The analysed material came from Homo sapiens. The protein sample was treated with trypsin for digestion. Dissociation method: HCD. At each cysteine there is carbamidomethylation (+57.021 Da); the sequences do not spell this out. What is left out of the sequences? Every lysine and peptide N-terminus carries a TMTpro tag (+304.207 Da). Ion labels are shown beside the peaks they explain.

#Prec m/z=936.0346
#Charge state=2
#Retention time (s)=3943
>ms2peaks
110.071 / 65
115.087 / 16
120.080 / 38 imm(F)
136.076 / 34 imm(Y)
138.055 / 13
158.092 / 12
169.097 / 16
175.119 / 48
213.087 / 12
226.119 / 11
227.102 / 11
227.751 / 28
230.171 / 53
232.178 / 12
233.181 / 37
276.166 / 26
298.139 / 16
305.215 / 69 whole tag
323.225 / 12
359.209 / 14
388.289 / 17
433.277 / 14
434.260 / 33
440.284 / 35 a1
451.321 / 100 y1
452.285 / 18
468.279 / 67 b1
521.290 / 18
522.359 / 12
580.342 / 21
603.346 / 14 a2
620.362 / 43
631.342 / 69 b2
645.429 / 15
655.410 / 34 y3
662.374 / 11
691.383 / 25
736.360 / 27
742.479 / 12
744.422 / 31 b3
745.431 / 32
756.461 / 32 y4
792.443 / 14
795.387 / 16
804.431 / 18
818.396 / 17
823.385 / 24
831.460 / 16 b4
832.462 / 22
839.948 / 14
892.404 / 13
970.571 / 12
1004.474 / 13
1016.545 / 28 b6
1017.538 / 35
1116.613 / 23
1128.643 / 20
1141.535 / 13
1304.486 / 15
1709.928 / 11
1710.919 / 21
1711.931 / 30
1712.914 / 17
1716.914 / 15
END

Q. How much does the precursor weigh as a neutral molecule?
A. Neutral mass: 1870.055 Da; formula: (m/z − 1.00728) × 2.

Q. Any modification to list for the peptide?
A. Nope.

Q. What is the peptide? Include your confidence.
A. YYISANVTGFK
Match confidence: almost certain, 99%

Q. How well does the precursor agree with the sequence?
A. Using the theoretical m/z of 936.0316, one obtains an error of +3.2 ppm.

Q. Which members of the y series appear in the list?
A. y1, y3 and y4.